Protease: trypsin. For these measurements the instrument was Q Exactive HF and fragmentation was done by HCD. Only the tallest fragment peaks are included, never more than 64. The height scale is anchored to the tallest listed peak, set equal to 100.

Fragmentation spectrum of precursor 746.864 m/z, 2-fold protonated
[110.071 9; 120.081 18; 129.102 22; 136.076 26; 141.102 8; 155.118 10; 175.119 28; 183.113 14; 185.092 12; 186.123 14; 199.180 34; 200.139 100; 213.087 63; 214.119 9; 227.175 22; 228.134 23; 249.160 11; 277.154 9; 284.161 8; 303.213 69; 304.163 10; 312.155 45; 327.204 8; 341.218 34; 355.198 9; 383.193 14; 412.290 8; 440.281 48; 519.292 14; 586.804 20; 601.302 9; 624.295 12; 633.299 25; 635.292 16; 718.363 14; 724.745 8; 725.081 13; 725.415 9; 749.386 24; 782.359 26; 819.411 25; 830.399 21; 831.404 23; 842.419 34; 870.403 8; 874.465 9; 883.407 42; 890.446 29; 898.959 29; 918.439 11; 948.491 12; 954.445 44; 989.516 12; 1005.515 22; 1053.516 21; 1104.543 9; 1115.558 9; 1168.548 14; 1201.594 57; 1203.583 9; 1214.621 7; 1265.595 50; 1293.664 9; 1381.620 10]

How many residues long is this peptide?
It contains 13 residues.

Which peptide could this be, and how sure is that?
- NIPDVATFQM[Oxidation]NAR 0.99

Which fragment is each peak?
120.081 F immonium, 175.119 y1, 200.139 a2, 228.134 b2, 312.155 int PDV, 383.193 int PDVA, 601.302 y11-CH4SO++, 624.295 y11-H2O++, 633.299 y11++, 635.292 y5, 718.363 y6-CH4SO, 782.359 y6, 819.411 y7-CH4SO, 883.407 y7, 890.446 y8-CH4SO, 954.445 y8, 989.516 y9-CH4SO, 1053.516 y9, 1104.543 y10-CH4SO, 1168.548 y10, 1201.594 y11-CH4SO, 1265.595 y11

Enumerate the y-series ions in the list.
y1, y5, y6, y7, y8, y9, y10 and y11.

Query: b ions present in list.
b2.

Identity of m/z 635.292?
Peak at m/z 635.292, assigned y5: the last 5 residues (QMNAR), charge 1+.